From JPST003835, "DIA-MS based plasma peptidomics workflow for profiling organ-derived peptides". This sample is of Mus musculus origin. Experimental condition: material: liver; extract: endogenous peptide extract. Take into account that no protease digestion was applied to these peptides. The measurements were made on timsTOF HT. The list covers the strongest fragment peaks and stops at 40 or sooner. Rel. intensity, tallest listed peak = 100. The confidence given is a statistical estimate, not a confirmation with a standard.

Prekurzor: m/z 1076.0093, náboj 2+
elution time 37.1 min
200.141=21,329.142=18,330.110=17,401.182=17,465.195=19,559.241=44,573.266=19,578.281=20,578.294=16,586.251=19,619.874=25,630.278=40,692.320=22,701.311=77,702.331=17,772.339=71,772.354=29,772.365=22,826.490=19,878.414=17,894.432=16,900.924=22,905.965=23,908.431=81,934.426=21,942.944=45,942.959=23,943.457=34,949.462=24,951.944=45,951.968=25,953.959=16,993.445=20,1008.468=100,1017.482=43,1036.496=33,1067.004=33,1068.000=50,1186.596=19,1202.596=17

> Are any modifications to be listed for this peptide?
No, none.

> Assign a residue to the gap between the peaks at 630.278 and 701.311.
The difference is 71.033, which corresponds to alanine (A), residue mass 71.037.

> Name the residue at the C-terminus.
Valine, V.

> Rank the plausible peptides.
#1 ETQAEAAAETLSKENLESMV (confidence 98%)

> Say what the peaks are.
- int. QAE, 329.142
- y4, 465.195
- b5, 559.241
- y5, 578.281
- b6, 630.278
- y6, 692.320
- b7, 701.311
- b8, 772.354
- b17²⁺, 908.431
- b18-H2O²⁺, 942.944
- y8, 949.462
- b18²⁺, 951.944
- y18-H2O²⁺, 951.968
- b19-H2O²⁺, 1008.468
- b19²⁺, 1017.482
- y9, 1036.496
- prec-H2O²⁺, 1067.004

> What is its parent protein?
Glutaminase liver isoform, mitochondrial (Gls2, Q571F8), residues 583 to 602.

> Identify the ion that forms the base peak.
m/z 1008.468 is due to b19-H2O²⁺, that is, the first 19 residues (ETQAEAAAETLSKENLESM), charge 2+ after loss of water.

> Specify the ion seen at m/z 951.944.
The ion at m/z 951.944 is b18²⁺, corresponding to the first 18 residues (ETQAEAAAETLSKENLES), charge 2+.

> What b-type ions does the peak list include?
b5, b6, b7, b8, b17, b18 and b19.